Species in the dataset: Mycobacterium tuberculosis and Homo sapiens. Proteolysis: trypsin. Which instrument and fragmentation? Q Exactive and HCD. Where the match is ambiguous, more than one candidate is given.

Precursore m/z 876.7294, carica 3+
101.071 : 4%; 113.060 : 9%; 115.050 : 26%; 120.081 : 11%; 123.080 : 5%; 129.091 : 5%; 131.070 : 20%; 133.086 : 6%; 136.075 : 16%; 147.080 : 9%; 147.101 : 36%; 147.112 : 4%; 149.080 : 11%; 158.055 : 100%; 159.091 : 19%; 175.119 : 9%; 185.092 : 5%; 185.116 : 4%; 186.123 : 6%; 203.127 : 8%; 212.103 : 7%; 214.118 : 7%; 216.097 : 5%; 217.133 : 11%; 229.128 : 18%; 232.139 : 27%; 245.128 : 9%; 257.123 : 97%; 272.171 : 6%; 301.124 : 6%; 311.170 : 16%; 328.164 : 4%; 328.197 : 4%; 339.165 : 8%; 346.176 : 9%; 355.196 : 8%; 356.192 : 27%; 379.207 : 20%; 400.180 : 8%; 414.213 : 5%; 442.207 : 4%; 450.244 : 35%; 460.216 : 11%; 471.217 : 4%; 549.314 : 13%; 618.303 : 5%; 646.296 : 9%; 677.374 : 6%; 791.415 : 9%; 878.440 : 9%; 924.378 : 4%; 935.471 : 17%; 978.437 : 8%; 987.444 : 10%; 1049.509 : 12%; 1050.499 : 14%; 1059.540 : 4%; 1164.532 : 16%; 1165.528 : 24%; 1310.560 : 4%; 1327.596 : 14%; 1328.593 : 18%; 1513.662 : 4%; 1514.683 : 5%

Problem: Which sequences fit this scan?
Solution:
* [Carbamyl]-NVVDGQPFTNWYDNGSNQVAFGR (prob. 0.90)

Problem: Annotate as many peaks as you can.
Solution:
- 175.119: y1+
- 232.139: y2+
- 379.207: y3+
- 450.244: y4+
- 549.314: y5+
- 677.374: y6+
- 791.415: y7+
- 878.440: y8+
- 935.471: y9+
- 1049.509: y10+
- 1164.532: y11+
- 1327.596: y12+
- 1513.662: y13+
- 158.055: b1+
- 257.123: b2+
- 356.192: b3+
- 471.217: b4+
- 1310.560: y12-NH3+
- 978.437: y17-NH3++
- 339.165: b3-NH3+
- 229.128: a2+
- 328.197: a3+
- 216.097: int. TN
- 217.133: int. PF-CO
- 245.128: int. PF
- 328.164: int. PFT-H2O
- 346.176: int. PFT
- 400.180: int. VDGQ
- 460.216: int. PFTN
- 646.296: int. PFTNW
- 101.071: imm(Q)
- 120.081: imm(F)
- 136.075: imm(Y)
- 159.091: imm(W)
- 1328.593: y12+ isotope

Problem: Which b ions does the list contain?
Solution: b1, b2, b3 and b4.

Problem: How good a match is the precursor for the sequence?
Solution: Expected m/z 876.7336; deviation -4.8 ppm.